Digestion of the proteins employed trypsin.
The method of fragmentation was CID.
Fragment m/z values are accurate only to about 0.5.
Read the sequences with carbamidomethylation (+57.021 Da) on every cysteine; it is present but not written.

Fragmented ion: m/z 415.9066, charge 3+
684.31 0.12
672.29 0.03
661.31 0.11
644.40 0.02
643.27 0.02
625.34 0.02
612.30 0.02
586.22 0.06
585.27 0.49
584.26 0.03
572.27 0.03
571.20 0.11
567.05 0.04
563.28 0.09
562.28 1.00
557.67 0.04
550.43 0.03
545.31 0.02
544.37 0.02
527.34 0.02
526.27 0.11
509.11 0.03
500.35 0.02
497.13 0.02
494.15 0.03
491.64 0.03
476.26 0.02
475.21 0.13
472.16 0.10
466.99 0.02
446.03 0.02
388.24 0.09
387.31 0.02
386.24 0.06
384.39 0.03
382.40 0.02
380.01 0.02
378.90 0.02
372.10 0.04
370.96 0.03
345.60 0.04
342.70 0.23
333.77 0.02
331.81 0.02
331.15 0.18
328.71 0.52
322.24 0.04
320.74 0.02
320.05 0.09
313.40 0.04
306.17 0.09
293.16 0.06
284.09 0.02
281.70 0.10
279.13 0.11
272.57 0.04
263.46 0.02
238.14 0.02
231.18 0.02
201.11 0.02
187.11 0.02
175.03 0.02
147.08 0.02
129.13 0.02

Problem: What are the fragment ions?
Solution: 147.08 (y1 +K); 388.24 (y3 +LQ); 475.21 (y4 +S); 562.28 (y5 +S); 281.70 (y5++); 661.31 (y6 +V); 331.15 (y6++); 472.16 (b4); 585.27 (b5 +I); 293.16 (b5++); 684.31 (b6 +V); 342.70 (b6++); 386.24 (b7++ +S); 550.43 (b10++ +SLQ); 643.27 (y6-H2O); 476.26 (y4 isotope); 563.28 (y5 isotope); 586.22 (b5 isotope)

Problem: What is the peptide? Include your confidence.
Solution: IKDDIVSSLQK (confidence 0.99)

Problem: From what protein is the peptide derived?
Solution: Protein FAM81A (Fam81a, Q3UXZ6, Mus musculus), residues 51 to 61; number of other genes with the same peptide: 1.